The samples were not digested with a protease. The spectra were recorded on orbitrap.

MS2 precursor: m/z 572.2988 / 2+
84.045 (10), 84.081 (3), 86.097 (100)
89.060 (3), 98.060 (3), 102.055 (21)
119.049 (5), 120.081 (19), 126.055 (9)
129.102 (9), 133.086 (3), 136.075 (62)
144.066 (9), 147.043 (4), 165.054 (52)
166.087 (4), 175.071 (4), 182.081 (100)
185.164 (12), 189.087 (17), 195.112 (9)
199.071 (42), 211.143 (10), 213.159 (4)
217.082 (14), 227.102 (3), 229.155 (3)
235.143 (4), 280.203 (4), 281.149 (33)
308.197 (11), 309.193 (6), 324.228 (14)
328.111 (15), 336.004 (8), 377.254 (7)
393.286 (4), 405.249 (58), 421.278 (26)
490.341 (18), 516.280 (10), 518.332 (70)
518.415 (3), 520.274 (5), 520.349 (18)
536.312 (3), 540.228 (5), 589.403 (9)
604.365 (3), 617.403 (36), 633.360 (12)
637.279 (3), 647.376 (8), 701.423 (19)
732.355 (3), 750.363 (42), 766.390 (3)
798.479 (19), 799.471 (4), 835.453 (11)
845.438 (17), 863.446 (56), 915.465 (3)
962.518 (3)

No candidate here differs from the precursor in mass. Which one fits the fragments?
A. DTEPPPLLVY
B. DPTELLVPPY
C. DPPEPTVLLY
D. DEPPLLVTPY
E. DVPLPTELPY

A; DTEPPPLLVY. Totals of matched b and y ions: 11 for A, 3 for B, 3 for C, 2 for D and 2 for E.

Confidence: 99%
Peak identities:
- immonium E-H2O, 84.045
- immonium L/I, 86.097
- immonium E, 102.055
- immonium Y, 136.075
- y1, 182.081
- int. LV-CO, 185.164
- a2, 189.087
- int. PP, 195.112
- b2-H2O, 199.071
- int. PL, 211.143
- int. LV, 213.159
- b2, 217.082
- int. EP, 227.102
- y2, 281.149
- int. PPL, 308.197
- int. PLL, 324.228
- b3-H2O, 328.111
- int. PPPL, 405.249
- int. PPLL, 421.278
- int. PPPLL, 518.332
- int. PPLLV, 520.349
- b5, 540.228
- y5, 604.365
- int. PPPLLV, 617.403
- b6, 637.279
- y6, 701.423
- b7-H2O, 732.355
- b7, 750.363
- y7, 798.479
- a8, 835.453
- b8-H2O, 845.438
- b8, 863.446
- b9, 962.518